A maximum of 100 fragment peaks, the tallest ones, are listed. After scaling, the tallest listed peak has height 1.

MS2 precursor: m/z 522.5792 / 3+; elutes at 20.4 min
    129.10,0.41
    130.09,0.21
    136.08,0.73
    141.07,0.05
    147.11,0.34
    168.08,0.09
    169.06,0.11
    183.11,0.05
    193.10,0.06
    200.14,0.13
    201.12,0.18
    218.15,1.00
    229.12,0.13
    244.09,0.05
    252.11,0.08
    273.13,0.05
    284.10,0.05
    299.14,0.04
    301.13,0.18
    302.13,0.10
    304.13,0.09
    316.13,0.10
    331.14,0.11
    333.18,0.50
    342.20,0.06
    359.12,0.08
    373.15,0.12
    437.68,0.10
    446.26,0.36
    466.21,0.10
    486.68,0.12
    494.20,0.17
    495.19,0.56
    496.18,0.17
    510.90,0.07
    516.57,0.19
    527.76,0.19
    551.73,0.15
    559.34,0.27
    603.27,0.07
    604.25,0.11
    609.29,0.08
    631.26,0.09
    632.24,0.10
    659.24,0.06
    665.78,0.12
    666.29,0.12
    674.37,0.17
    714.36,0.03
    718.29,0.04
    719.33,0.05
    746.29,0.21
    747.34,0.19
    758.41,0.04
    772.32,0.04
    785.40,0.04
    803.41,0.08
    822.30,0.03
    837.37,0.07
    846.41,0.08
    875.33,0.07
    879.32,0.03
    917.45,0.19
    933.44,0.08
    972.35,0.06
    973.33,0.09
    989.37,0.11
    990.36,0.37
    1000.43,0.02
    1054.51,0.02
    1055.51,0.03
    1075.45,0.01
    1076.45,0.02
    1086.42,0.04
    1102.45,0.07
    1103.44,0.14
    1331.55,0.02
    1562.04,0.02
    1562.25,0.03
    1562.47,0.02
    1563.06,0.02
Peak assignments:
147.11	y1
218.15	y2
333.18	y3
446.26	y4
559.34	y5
674.37	y6
803.41	y7
917.45	y8
1054.51	y9
527.76	y9++
609.29	y10++
719.33	y12++
129.10	y1-H2O
130.09	y1-NH3
200.14	y2-H2O
201.12	y2-NH3
785.40	y7-H2O
168.08	b2-H2O
169.06	b2-NH3
331.14	b3-H2O
494.20	b4-H2O
495.19	b4-NH3
631.26	b5-H2O
632.24	b5-NH3
316.13	b5-H2O++
746.29	b6-NH3
373.15	b6-H2O++
875.33	b7-NH3
437.68	b7-H2O++
989.37	b8-H2O
990.36	b8-NH3
1102.45	b9-H2O
1103.44	b9-NH3
551.73	b9-H2O++
1331.55	b11-NH3
665.78	b11-H2O++
516.57	precursor-H2O+++
229.12	int DL
244.09	int NE
252.11	int HN
273.13	int YH-CO
301.13	int YH
342.20	int DLI
359.12	int NED
496.18	int HNED
136.08	imm(Y)
666.29	b11-H2O++ isotope
Candidate: QGYYHNEDLIDAK
Estimated probability: 99%
Lower-ranked matches: none
PTMs: none
Chemical formula: C69H100N18O24
Monoisotopic mass: 1564.7158 Da
Error: -0.0 ppm
Backbone bonds with an ion: 11 of 12
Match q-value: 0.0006
Protein match: Clathrin heavy chain (SS50377_14164, V6LQ88)
Residues: 1621-1633
Taxon: Spironucleus salmonicida
Precursor neutral mass: 1564.716 Da

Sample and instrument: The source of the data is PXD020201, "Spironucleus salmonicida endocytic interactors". The sample was taken from Spironucleus salmonicida. Sample details: extract: native anti-HA co-immunoprecipitation eluate. Enzymatic digestion was performed using trypsin. MS/MS acquired on Orbitrap Fusion Lumos.